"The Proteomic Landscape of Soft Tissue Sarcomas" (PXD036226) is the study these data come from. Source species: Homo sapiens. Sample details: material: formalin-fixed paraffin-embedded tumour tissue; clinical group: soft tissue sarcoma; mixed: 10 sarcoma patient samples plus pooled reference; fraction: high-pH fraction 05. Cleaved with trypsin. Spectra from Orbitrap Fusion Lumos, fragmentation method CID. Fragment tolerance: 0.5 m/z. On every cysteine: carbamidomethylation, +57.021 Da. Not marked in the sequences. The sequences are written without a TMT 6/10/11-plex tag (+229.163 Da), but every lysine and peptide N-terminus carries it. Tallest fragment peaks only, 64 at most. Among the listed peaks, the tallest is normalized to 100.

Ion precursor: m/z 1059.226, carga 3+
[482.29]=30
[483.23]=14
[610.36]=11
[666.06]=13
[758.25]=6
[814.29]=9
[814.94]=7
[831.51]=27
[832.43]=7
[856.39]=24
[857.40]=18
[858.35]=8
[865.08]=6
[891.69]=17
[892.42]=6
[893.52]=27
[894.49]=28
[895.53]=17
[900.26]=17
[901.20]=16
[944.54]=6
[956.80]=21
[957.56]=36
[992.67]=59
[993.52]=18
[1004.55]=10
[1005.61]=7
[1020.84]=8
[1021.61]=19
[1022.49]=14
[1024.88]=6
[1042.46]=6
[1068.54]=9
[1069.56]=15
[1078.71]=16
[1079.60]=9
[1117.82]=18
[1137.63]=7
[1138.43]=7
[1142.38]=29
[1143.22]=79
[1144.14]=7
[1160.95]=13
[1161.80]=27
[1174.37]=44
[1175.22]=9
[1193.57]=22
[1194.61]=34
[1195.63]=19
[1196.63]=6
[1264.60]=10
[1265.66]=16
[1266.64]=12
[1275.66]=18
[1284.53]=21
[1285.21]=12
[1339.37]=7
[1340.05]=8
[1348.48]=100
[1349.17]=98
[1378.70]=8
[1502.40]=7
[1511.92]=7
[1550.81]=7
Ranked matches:
#1 FGGEHVPN(deam)SPFQVTALAGDQPSVQPPLR, uncertain
#2 FGGEHVPNSPFQVTALAGDQ(deam)PSVQPPLR, outside chance
Observed mass: 3174.656 Da
Peak labels (best match): 482.29 y4; 610.36 y5; 893.52 y8; 1021.61 y9; 1193.57 y11; 1264.60 y12; 1160.95 y22++; 856.39 b6; 1068.54 b8; 900.26 b15++; 956.80 b16++; 1020.84 b18++; 1142.38 b20++; 1004.55 y9-NH3; 1137.63 b9-H2O; 1138.43 b9-NH3; 1005.61 y9-NH3 iso1; 1022.49 y9 iso1